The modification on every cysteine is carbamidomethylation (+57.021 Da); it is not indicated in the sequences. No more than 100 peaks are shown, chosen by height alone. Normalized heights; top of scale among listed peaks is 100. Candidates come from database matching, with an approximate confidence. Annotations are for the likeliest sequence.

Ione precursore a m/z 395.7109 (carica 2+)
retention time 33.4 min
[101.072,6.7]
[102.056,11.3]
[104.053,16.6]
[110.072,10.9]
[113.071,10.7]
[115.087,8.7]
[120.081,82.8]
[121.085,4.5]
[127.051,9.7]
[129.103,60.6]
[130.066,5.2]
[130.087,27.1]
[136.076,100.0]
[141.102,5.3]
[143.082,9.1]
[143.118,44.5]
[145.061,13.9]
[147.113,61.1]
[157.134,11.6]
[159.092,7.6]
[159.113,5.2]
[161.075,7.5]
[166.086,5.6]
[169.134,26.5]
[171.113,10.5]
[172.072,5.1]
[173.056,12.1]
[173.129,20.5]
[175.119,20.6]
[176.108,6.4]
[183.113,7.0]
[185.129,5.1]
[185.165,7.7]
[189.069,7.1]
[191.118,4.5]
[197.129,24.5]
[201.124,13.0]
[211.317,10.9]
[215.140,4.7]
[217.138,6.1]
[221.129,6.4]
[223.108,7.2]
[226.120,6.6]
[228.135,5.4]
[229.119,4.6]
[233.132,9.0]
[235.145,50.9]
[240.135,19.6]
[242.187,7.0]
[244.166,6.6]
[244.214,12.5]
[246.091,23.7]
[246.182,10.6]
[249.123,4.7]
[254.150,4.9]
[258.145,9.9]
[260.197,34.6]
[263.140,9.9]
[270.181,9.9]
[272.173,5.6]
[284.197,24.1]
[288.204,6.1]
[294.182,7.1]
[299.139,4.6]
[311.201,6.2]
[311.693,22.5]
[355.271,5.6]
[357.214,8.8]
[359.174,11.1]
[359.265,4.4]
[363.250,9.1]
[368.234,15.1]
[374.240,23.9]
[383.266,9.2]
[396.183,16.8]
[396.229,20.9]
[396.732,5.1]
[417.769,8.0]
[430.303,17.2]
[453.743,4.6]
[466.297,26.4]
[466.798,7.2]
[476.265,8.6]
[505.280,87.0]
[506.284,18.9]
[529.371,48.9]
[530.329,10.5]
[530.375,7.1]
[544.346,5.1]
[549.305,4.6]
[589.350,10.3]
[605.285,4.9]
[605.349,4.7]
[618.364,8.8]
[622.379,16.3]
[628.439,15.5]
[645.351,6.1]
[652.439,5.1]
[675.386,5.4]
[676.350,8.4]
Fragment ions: 147.113 (y1) | 260.197 (y2) | 374.240 (y3) | 505.280 (y4) | 618.364 (y5) | 675.386 (y6) | 173.056 (b2) | 129.103 (y1-18) | 130.087 (y1-17) | 242.187 (y2-18) | 357.214 (y3-17) | 145.061 (a2) | 258.145 (a3) | 359.174 (int(IMN)) | 104.053 (immonium M) | 506.284 (y4 M+1)
Candidate: DGIMNLK
Match confidence: very strong
Molecular formula: C33H59N9O11S; Calculated monoisotopic mass: 789.4055 Da; Explained intensity: 27%; Backbone bonds with an ion: 6 of 6

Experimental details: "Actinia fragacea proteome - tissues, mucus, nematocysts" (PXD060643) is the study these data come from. The origin of the sample is Actinia fragacea. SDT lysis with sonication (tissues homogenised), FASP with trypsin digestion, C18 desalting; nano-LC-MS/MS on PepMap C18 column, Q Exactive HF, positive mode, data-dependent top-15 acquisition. Sample conditions: extract: SDT buffer protein extract, trypsin digest. Protease used: trypsin. Fragmentation was carried out by HCD, with Q Exactive HF as the instrument.